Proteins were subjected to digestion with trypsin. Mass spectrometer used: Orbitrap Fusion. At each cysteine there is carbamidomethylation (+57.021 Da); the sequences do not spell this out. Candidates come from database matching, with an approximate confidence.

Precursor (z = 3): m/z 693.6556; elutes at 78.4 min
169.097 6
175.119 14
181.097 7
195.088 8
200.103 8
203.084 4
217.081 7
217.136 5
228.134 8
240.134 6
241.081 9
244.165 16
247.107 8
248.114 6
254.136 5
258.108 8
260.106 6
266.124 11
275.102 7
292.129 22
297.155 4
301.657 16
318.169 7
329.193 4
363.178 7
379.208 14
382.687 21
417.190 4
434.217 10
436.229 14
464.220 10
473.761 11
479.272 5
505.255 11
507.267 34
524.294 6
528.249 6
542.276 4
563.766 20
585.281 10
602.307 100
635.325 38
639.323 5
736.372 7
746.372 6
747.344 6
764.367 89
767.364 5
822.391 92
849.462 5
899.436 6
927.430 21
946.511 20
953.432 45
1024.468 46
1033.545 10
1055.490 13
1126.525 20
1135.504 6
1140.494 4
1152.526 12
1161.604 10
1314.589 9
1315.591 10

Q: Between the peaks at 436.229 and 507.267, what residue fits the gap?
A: The match is alanine (A): gap 71.038, residue mass 71.037.

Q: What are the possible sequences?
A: HGALGAQEYQAMGYPAAGMR - 99%

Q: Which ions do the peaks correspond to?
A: y(6) = 602.307; y(8) = 822.391; b(8) = 764.367; y(10) = 1024.468; y(9) = 953.432; b(7) = 635.325; b(6) = 507.267; internal YQ = 292.129; b(9) = 927.430; b(8)(2+) = 382.687; b(11)(2+) = 563.766; b(11) = 1126.525; y(6)(2+) = 301.657; y(1) = 175.119; b(5) = 436.229; b(4) = 379.208; b(10) = 1055.490; y(11) = 1152.526; y(5) = 505.255; b(3) = 266.124; y(6)-NH3 = 585.281; y(12) = 1315.591; y(4) = 434.217; b(9)(2+) = 464.220; b(13) = 1314.589; internal QE = 258.108; internal AQ = 200.103; b(2) = 195.088; b(7)(2+) = 318.169; a(8) = 736.372; y(3) = 363.178; internal AMG = 260.106; b(8)-NH3 = 747.344; b(10)(2+) = 528.249; internal PAA = 240.134; internal PA = 169.097; a(9) = 899.436; b(3)-H2O = 248.114; y(11)-NH3 = 1135.504; b(6)(2+) = 254.136; a(6) = 479.272; internal PAAG = 297.155; internal AM = 203.084; y(4)-NH3 = 417.190

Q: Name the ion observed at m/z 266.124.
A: m/z: 266.124 | Ion: b(3) | Description: the first 3 residues (HGA), charge 1+

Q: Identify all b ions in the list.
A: b2, b3, b4, b5, b6, b7, b8, b9, b10, b11 and b13.